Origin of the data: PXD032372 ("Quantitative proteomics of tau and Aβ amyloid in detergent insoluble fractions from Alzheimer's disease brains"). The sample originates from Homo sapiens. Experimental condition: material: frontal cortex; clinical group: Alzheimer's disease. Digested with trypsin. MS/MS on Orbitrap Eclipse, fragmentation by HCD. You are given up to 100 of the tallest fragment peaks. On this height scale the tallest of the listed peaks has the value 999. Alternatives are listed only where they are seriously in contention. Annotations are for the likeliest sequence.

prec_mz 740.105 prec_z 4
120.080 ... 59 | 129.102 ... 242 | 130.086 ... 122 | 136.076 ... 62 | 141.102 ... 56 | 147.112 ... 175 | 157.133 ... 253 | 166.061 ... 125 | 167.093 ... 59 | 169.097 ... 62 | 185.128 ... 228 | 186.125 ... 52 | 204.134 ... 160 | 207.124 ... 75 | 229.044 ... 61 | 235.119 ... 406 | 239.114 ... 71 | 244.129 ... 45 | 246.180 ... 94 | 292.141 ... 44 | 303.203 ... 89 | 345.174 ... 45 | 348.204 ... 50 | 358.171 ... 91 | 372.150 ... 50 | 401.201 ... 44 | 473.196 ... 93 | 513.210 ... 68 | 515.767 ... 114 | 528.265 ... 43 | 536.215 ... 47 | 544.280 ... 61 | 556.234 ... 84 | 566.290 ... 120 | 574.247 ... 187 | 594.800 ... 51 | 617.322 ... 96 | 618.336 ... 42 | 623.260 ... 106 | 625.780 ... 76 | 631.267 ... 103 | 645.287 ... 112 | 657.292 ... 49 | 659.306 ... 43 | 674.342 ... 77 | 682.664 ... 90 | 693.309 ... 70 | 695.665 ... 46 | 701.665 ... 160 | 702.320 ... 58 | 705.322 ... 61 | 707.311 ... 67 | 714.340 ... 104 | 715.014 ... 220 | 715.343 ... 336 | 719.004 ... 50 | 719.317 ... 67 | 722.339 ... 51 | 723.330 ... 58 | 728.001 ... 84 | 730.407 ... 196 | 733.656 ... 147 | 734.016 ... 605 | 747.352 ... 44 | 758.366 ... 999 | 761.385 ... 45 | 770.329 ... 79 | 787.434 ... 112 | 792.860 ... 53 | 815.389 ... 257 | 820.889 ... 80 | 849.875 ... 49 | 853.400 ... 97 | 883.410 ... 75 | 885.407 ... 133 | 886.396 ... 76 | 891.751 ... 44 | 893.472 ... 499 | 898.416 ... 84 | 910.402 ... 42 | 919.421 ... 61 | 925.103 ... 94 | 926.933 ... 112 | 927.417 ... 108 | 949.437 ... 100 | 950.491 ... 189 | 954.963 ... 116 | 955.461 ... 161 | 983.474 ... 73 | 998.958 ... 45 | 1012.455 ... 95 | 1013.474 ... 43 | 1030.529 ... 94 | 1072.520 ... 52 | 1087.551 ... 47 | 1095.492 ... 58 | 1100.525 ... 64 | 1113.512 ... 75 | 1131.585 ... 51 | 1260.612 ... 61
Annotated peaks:
m/z 120.080: imm F
m/z 129.102: y1-H2O
m/z 130.086: y1-NH3
m/z 136.076: imm Y
m/z 147.112: y1
m/z 157.133: a2
m/z 185.128: b2
m/z 246.180: y2
m/z 345.174: internal-TDK
m/z 358.171: internal-DKN
m/z 372.150: internal-NEQ
m/z 401.201: b4
m/z 473.196: internal-DKND
m/z 515.767: y8++
m/z 536.215: internal-LC(cam)DF
m/z 566.290: y9++
m/z 617.322: y5
m/z 701.665: y16+++
m/z 719.317: b12++
m/z 730.407: y6
m/z 734.016: y17+++
m/z 758.366: b7
m/z 792.860: b13++
m/z 893.472: y7
m/z 898.416: y14++
m/z 925.103: y22+++
m/z 954.963: y15++
m/z 955.461: y15++ M+1
m/z 1030.529: y8
m/z 1100.525: y17++
m/z 1131.585: y9
m/z 1260.612: y10
Top hit: LATDKNDPH(cam)LC(cam)DFIETHYLNEQVK, probability 45%; alternatively LATDKNDPHLC(cam)D(cam)FIETHYLNEQVK, probability 10%; alternatively LATDK(cam)NDPHLC(cam)DFIETHYLNEQVK, probability 5%
The doubt is over which residue is modified.
Precursor neutral mass: 2956.391 Da